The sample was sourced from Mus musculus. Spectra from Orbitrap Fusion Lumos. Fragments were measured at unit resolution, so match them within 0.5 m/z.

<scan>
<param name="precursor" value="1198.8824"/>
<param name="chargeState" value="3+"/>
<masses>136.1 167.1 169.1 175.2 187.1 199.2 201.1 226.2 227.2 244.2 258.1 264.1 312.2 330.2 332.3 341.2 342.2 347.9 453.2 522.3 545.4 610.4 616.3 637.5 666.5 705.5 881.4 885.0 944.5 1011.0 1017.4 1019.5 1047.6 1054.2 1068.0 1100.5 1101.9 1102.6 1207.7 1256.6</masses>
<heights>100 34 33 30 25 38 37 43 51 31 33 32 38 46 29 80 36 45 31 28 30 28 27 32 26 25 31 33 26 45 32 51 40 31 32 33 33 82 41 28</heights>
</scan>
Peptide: not identified